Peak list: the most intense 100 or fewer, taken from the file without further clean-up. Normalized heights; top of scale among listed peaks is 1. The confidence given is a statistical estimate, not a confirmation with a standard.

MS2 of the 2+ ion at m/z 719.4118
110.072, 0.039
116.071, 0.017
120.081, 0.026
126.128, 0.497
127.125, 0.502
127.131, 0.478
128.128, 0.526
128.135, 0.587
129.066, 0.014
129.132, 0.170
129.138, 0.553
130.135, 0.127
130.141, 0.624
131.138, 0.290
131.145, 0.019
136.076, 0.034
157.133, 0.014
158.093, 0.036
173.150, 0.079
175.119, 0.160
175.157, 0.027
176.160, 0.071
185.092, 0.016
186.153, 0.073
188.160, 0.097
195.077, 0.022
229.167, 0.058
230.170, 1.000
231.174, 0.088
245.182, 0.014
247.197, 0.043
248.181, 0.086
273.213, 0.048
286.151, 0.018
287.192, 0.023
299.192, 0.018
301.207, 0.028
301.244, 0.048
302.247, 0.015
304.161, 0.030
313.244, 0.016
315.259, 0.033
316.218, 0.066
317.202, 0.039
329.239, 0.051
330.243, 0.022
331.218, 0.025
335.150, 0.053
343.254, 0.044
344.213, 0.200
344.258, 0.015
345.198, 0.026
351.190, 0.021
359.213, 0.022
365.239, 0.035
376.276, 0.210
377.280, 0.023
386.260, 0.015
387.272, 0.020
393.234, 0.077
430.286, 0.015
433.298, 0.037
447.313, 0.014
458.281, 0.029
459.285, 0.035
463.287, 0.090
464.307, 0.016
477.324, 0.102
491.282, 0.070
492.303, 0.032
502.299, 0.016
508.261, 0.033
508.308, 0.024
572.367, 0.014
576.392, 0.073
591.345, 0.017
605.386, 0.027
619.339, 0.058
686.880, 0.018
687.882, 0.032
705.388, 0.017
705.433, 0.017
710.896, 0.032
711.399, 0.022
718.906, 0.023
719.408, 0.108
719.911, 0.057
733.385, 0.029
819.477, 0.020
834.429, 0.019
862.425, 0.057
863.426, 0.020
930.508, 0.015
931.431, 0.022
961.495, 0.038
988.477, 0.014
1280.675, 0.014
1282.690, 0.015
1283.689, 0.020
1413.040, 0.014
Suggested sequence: [+229.1629]-NFQNEVTK[+229.1629]
Probability correct: 99%
Modifications: a TMT 6/10/11-plex tag on the N-terminus and a TMT 6/10/11-plex tag on K8; Chemical formula: C58[13C]8H106N14[15N]2O19; Precursor mass error: +4.3 ppm; Explained intensity: 76%; Bond coverage: 7 of 7; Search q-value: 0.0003; Order not fixed by the main ion series: none
Fragment matches: 376.276: y1 +K[+229.1629] | 477.324: y2 +T | 576.392: y3 +V | 705.433: y4 +E | 819.477: y5 +N | 344.213: b1 +[+229.1629]-N | 491.282: b2 +F | 619.339: b3 +Q | 733.385: b4 +N | 862.425: b5 +E | 961.495: b6 +V | 930.508: y6-17 | 316.218: a1 | 463.287: a2 | 591.345: a3 | 705.388: a4 | 834.429: a5 | 710.896: prec-17^2+ | 719.408: prec^2+ | 120.081: imm. F | 230.170: cleaved tag | 126.128: reporter | 127.125: reporter | 127.131: reporter | 128.128: reporter | 128.135: reporter | 129.132: reporter | 129.138: reporter | 130.135: reporter | 130.141: reporter | 131.138: reporter | 131.145: reporter | 231.174: cleaved tag iso1 | 377.280: y1 iso1 | 711.399: prec-17^2+ iso1 | 719.911: prec^2+ iso1 | 863.426: b5 iso1

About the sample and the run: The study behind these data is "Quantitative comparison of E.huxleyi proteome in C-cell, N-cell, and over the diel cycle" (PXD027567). This sample is of Emiliania huxleyi origin. Digestion of the proteins employed trypsin. Setup: Q Exactive HF, HCD.